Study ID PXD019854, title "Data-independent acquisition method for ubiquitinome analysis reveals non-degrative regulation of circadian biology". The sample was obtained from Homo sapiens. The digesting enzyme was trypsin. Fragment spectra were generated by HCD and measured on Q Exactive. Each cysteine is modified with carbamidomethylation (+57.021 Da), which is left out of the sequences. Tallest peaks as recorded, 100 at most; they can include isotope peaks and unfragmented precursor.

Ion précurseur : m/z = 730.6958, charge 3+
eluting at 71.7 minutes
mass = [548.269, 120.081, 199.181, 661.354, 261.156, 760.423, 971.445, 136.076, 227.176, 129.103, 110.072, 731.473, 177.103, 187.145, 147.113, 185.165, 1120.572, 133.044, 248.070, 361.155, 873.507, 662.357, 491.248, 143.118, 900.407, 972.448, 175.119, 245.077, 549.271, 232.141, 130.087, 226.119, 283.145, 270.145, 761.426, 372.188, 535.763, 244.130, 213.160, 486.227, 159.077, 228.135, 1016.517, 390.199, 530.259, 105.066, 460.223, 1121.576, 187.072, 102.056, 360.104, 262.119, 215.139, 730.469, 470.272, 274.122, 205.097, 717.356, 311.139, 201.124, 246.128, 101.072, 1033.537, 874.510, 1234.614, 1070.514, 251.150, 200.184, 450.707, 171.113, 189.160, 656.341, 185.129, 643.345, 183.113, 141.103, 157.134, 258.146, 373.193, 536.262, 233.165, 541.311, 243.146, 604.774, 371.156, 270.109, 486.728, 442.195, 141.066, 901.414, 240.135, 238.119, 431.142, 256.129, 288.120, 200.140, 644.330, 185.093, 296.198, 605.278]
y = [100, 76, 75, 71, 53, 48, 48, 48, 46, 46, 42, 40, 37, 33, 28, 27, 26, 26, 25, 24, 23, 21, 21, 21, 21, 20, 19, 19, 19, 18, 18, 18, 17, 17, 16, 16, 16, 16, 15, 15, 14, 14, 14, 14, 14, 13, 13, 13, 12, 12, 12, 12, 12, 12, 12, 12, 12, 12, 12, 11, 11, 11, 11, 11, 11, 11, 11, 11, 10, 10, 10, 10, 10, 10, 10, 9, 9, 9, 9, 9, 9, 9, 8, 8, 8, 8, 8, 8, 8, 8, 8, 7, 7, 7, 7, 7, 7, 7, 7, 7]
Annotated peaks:
| m/z | ion |
|---|---|
| 548.269 | y5 |
| 661.354 | y6 |
| 261.156 | y2 |
| 760.423 | y7 |
| 971.445 | b8 |
| 129.103 | y1-18 |
| 147.113 | y1 |
| 1120.572 | y10 |
| 133.044 | immonium C(cam) |
| 361.155 | int. SCL |
| 873.507 | y8 |
| 662.357 | y6 isotope |
| 491.248 | y4 |
| 900.407 | b7 |
| 972.448 | b8 isotope |
| 549.271 | y5 isotope |
| 130.087 | y1-17 |
| 761.426 | y7 isotope |
| 372.188 | y3-18 |
| 535.763 | b9^2 |
| 244.130 | y2-17 |
| 486.227 | b8^2 |
| 1016.517 | y9-17 |
| 390.199 | y3 |
| 530.259 | y5-18 |
| 460.223 | int. VSCL |
| 1121.576 | y10 isotope |
| 102.056 | immonium E |
| 360.104 | int. DED |
| 470.272 | b3 |
| 246.128 | y4^2 |
| 1033.537 | y9 |
| 874.510 | y8 isotope |
| 1070.514 | b9 |
| 450.707 | b7^2 |
| 656.341 | b5 |
| 643.345 | y6-18 |
| 258.146 | int. AVS |
| 373.193 | int. CLV |
| 536.262 | b9^2 isotope |
| 541.311 | b4 |
| 243.146 | y2-18 |
| 270.109 | int. GTE-18 |
| 486.728 | b8^2 isotope |
| 442.195 | b7-17^2 |
| 901.414 | b7 isotope |
| 240.135 | int. AVS-18 |
| 431.142 | int. ADED |
| 288.120 | int. GTE |
| 644.330 | y6-17 |
Possible sequences: {"K(gg)NLADEDAVSCLVLGTENK": "99%"}
Modified residues: a diglycine remnant of ubiquitin on K1
Molecular formula: C90H152N26O35S
Theoretical neutral mass: 2189.0634 Da
Precursor error: +1.0 ppm
Protein match: BBSome complex member BBS1 (BBS1, Q8NFJ9)
Residues: 208-226